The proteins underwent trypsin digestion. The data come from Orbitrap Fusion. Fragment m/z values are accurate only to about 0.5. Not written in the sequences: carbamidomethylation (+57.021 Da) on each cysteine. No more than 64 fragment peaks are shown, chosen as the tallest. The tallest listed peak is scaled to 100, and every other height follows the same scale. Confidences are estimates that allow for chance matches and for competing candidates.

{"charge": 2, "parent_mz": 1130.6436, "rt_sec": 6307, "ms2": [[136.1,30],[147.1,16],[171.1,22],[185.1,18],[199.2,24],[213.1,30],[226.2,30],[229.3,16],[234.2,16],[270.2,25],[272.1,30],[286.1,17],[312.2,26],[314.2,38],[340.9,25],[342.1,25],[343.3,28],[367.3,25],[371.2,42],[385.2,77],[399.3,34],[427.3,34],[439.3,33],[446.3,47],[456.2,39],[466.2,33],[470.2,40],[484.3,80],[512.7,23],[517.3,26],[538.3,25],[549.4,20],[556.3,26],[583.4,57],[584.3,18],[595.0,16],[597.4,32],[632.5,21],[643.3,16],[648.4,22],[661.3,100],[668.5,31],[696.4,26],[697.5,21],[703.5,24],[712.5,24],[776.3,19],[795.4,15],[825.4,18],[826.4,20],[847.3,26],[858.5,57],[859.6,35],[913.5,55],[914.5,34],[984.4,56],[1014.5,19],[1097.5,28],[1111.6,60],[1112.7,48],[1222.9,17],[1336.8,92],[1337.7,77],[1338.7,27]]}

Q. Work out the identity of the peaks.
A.
y1	147.1
b2	171.1
b3	270.2
b4-H2O	367.3
b4	385.2
y4	446.3
b5-H2O	466.2
b5	484.3
y11²⁺	556.3
b6	583.4
b6+i	584.3
y6	632.5
b7	696.4
y7	703.5
b8	795.4
y9	913.5
y9+i	914.5
y10	1014.5
y11	1111.6
y11+i	1112.7
y13	1336.8
y13+i	1337.7

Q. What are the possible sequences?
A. {"LGVDVVLVEPQPTPLASVLGEK": "secure, 99%"}

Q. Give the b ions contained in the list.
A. b2, b3, b4, b5, b6, b7 and b8.